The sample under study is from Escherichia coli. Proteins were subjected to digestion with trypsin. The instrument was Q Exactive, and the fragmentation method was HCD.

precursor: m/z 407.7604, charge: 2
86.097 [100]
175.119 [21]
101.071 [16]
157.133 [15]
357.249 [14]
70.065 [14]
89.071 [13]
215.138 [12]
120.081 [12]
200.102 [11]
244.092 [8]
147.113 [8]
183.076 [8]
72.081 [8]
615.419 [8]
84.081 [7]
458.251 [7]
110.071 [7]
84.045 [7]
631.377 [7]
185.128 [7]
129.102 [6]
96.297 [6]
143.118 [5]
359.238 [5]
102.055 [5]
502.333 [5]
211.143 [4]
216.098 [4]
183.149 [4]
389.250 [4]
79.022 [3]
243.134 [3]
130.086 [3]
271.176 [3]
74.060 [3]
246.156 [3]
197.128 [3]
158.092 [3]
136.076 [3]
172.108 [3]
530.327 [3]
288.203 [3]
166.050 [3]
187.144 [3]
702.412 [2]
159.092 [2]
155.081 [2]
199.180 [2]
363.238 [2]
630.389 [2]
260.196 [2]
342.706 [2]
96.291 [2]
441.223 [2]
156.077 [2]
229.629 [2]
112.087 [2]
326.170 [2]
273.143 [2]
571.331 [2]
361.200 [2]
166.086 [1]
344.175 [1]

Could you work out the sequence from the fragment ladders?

The uncharged mass of the precursor at m/z 407.7604 (2+) is 813.506 Da.

Stepping through the y ions from the C-terminus, beginning from water plus a proton (19.018):
y1 175.119: +156.101 = R
y2 288.203: +113.084 = L/I
y3 389.250: +101.047 = T
y4 502.333: +113.083 = L/I
y5 615.419: +113.086 = L/I
From the final y ion to the whole peptide (MH+): 199.09 = a mass that would fit A + Q

Together the steps give {199.09}LLTLR, with each open stretch written as its mass. I and L are not distinguished.

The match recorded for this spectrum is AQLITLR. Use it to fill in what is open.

AQ weighs 199.096, for the gap of 199.09.
The peptide's calculated mass is 813.507 Da.

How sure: confident
Peak identities: 74.060 [Imm-T]; 84.045 [Imm-Q-NH3]; 86.097 [Imm-L/I]; 101.071 [Imm-Q]; 112.087 [Imm-R-NH3]; 158.092 [y1-NH3]; 172.108 [a2]; 175.119 [y1]; 183.076 [b2-NH3]; 200.102 [b2]; 271.176 [y2-NH3]; 288.203 [y2]; 363.238 [y6-H2O++]; 389.250 [y3]; 502.333 [y4]; 615.419 [y5]